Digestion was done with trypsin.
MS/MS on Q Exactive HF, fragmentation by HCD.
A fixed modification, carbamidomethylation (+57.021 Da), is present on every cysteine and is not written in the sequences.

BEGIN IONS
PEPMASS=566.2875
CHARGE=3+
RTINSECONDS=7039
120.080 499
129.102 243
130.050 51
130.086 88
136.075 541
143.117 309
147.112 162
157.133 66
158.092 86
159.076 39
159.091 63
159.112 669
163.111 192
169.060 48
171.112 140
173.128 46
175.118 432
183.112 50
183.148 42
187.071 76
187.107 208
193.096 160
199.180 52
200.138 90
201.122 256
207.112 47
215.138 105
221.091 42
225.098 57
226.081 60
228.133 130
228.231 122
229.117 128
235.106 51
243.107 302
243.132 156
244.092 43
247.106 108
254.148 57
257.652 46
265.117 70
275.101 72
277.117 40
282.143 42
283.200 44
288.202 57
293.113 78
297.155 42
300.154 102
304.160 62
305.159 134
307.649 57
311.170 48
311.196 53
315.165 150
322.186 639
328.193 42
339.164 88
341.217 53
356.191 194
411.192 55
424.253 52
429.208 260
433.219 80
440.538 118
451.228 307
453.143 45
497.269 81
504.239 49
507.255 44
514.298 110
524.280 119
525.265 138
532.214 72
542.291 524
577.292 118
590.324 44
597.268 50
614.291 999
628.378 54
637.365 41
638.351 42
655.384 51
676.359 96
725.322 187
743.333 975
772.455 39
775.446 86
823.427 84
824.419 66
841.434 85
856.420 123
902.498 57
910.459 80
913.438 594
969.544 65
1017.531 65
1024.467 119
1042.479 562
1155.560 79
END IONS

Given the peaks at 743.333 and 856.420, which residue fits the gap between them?
Observed difference: 113.087. Matching residue: leucine or isoleucine (L/I). Residue mass: 113.084.

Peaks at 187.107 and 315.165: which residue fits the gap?
The gap is 128.058, which matches glutamine (Q), residue mass 128.059.

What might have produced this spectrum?
SVQNLIEGLEYEFR (prob. 99%)

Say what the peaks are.
614.291  y4
743.333  y5
159.112  a2
322.186  y2
913.438  y7
1042.479  y8
136.075  imm Y
542.291  b5
120.080  imm F
175.118  y1
143.117  int(GL-CO)
451.228  y3
243.107  int(QN)
429.208  b4
187.107  b2
356.191  int(QNL)
725.322  y5-H2O
243.132  int(IE)
315.165  b3
171.112  int(GL)
525.265  b5-NH3
305.159  y2-NH3
228.133  int(VQ)
856.420  y6
524.280  b5-H2O
1024.467  y8-H2O
514.298  a5
215.138  int(IE-CO)
300.154  int(IEG)
200.138  int(VQ-CO)
158.092  y1-NH3
841.434  b8
823.427  b8-H2O
433.219  y3-H2O
1155.560  y9
293.113  int(EY)
187.071  int(EG)
275.101  int(EY-H2O)
265.117  int(EY-CO)
824.419  b8-NH3
307.649  y4^2
411.192  b4-H2O
341.217  int(NLI)
597.268  y4-NH3
169.060  int(EG-H2O)
282.143  int(IEG-H2O)
297.155  b3-H2O
638.351  b6-NH3
637.365  b6-H2O
277.117  int(EF)
159.076  int(EG-CO)

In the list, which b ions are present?
b2, b3, b4, b5 and b8.

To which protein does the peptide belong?
Titin (Ttn, A2ASS6), residues 32674 to 32687.